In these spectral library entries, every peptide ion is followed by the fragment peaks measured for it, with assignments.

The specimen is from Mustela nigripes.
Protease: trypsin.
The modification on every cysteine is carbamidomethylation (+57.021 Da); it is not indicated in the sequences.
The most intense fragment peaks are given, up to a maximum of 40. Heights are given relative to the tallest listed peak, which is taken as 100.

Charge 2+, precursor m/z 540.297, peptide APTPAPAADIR
171.113 13 int. PT-CO
175.119 23 y1
181.098 6 int. PT-H2O
199.108 14 int. PT
201.087 4
224.139 4
226.119 5
240.134 4 int. APA
252.134 15 b3-H2O
270.145 16 b3
282.182 4
288.203 69 y2
321.682 32 y6^2
323.173 4
355.162 15 int. PAAD
367.199 4 b4
395.214 4
405.727 10 y8^2
408.259 6
423.207 5
447.244 4 y9-H2O^2
474.266 3 y4
489.791 5
492.848 4
523.253 5 int. PAPAAD
532.289 6
532.781 14
545.307 6 y5
572.355 4
625.329 4 y6-NH3
642.357 70 y6
659.382 18
680.343 5
713.393 17 y7
793.413 3 y8-NH3
808.404 10
810.446 100 y8
815.515 4
867.473 6
911.497 25 y9
ID confidence: almost certain, 99%

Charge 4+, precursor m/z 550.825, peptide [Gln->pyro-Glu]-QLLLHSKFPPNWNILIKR
171.113 18
172.756 14
173.128 45
175.119 36 y1
187.145 30
197.128 20 a2
199.180 15
201.125 18
212.102 23 int. PN
213.070 15
225.098 15 int. HS
303.213 30 y2
371.174 19
416.297 83 y3
417.585 20 y10^3
417.917 28 y10^3 isotope
437.247 18
457.254 19
461.775 20
466.771 19 b8-H2O^2
468.284 22
486.281 15
493.837 25
514.324 21
529.385 100 y4
560.346 16
577.345 45 y9^2
588.359 28 b5
617.361 21 y10-NH3^2
621.329 17 b11-NH3^2
625.871 78 y10^2
626.383 62
630.869 19
642.468 30 y5
645.439 19
756.505 37 y6
770.469 19
780.415 19
803.467 24 b7
962.575 30
ID confidence: almost certain, 99%

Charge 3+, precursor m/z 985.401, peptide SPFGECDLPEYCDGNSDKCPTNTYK
185.092 51 b2
204.087 19
217.134 28
227.103 27 int. PE
276.067 16 int. CD
310.175 27 y2
332.161 22 b3
411.227 25 y3
431.192 21 int. PFGE
462.128 20 int. GECD
490.228 17 a5
518.224 27 b5
665.224 36 int. PEYCD
723.371 96 y6
793.282 38 b7
830.844 16
839.329 31
878.377 18 a8
883.400 42 y7
888.364 18 b8-H2O
889.371 18 b8-H2O isotope
906.362 40 b8
911.876 16 y15^2
912.378 24 y15^2 isotope
912.859 24
937.382 16
976.911 21
1011.498 16 y8
1015.904 16 y17-H2O^2
1024.921 100 y17^2
1081.978 20
1139.491 17
1214.559 17
1219.498 17
1312.547 19
1384.625 39 y12
1499.644 16 y13
1659.684 19 y14
1660.652 17
2048.856 21 y17
ID confidence: almost certain, 99%

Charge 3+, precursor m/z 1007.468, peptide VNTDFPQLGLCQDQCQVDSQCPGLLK
185.165 54
213.160 15
214.119 26 b2
216.098 27 int. NT
226.119 36 int. PQ
260.196 21 y2
268.165 14 int. PGL
280.109 29
289.096 22 int. CQ
308.105 22
331.123 16 int. NTD
339.204 16 int. PQL
373.190 22
404.120 14 int. CQD
407.174 11
430.193 23 b4
478.191 16 int. NTDF
522.200 15
527.354 100 y5
549.273 11
559.251 13 b5-H2O
577.260 22 b5
687.391 36 y6
689.347 31
802.421 16
902.478 42 y8
912.424 16
915.453 14 b8
916.474 22
999.560 17
1017.502 81 y9
1047.599 12
1116.569 42 y10
1201.593 16
1222.570 14 y21^2
1227.601 13
1244.627 23 y11
1404.658 24 y12
1647.760 16
1648.745 20
ID confidence: almost certain, 99%

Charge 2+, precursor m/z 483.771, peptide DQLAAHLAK
173.128 9
175.120 34
175.145 14
187.107 55
215.103 8
216.099 8 a2
218.150 14 y2
226.083 14 b2-H2O
227.067 28 b2-NH3
232.167 12
240.134 8
244.093 100 b2
251.150 16 int. HL
258.109 15
270.219 9
280.140 22 int. AAH
315.165 9
319.198 10
322.188 21 int. AHL
331.234 10 y3
357.177 11 b3
365.231 12
371.196 8
393.226 34 int. LAAH
417.748 13 y8-NH3^2
421.166 9
455.304 26
464.264 18
468.294 20 y4
474.731 9
506.309 23
524.798 8
539.327 29 y5
541.273 18
577.343 18
583.951 9
610.368 59 y6
719.387 9
723.452 51 y7
753.384 17
ID confidence: almost certain, 99%